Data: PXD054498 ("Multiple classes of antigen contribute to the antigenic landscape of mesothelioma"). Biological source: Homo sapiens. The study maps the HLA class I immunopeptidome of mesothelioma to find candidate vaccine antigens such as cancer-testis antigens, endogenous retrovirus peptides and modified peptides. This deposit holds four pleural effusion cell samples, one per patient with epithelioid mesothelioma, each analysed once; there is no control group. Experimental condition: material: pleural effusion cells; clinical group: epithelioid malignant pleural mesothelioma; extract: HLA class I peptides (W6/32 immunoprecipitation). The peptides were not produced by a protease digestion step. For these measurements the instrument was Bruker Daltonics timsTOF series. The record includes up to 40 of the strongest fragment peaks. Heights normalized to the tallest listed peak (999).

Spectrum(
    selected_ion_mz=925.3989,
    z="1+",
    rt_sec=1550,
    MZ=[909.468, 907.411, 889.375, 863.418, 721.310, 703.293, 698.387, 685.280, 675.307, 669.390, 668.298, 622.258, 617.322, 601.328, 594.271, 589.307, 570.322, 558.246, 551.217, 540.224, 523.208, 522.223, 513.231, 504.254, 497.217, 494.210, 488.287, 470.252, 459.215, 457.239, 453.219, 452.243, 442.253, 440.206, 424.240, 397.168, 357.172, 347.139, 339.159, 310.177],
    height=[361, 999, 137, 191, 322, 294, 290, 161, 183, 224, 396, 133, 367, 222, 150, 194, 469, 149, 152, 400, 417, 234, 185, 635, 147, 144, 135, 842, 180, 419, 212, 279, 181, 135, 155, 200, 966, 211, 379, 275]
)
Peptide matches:
1. QEVGGSYW (firm)
PTMs: none
Elemental formula: C42H56N10O14
Precursor mass error: -6.6 ppm
Share of listed intensity explained: 35%
Cleavages seen: 4 of 7
Protein's organism: Homo sapiens
Observed mass: 924.392 Da
Peak annotations: 357.17 b3 | 397.17 b4-NH3 | 453.22 b5-H2O | 494.21 y4-H2O | 540.22 b6-H2O | 551.22 y5-H2O | 558.25 b6 | 668.30 y6 | 703.29 b7-H2O | 721.31 b7 | 907.41 precursor-H2O